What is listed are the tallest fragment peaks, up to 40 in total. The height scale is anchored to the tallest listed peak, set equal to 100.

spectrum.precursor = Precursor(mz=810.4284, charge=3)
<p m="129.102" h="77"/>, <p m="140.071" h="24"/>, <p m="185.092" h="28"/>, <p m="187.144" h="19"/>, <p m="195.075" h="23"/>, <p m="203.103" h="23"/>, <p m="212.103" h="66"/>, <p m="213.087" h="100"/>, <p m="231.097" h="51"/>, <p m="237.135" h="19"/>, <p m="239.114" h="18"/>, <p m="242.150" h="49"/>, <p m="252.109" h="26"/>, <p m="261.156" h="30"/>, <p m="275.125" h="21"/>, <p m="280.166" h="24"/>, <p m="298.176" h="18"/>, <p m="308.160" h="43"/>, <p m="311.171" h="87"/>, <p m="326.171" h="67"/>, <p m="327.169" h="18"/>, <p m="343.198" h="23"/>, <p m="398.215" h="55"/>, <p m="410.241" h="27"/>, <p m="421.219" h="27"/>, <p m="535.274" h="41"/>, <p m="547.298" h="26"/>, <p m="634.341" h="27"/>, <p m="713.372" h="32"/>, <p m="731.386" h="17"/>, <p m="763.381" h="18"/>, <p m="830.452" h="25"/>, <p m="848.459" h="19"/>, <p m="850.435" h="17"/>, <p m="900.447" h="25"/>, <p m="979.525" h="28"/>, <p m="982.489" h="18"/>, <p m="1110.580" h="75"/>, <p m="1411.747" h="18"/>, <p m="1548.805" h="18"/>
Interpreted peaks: y1-H2O = 129.102, a2 = 203.103, int(PN) = 212.103, b2-H2O = 213.087, b2 = 231.097, int(VH) = 237.135, int(HT) = 239.114, int(IQ) = 242.150, int(HN) = 252.109, y2 = 261.156, int(HH) = 275.125, int(TVP-H2O) = 280.166, int(TVP) = 298.176, int(PNV) = 311.171, b3-H2O = 326.171, int(TIQ) = 343.198, y3 = 398.215, int(PNVV) = 410.241, y4 = 535.274, int(PNVVH) = 547.298, y5 = 634.341, int(PIHEVH) = 713.372, y6 = 763.381, y7 = 900.447, y17++ = 979.525, y9 = 1110.580, y12 = 1411.747, y13 = 1548.805
Interpretation: ETIQPNVVHTTVPIHEVHHNK
P(correct): 0.99
Modifications: none
Calculated monoisotopic mass: 2428.2611 Da
Mass error: +0.9 ppm
Intensity explained: 80%
Cleavages seen: 11 of 20
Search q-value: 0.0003
Protein: Allergen (AA0117_g257, A0A177DTM5)
Residues: 143-163

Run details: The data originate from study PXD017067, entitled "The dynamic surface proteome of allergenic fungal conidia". Protease: trypsin. The instrument in this experiment was Q Exactive.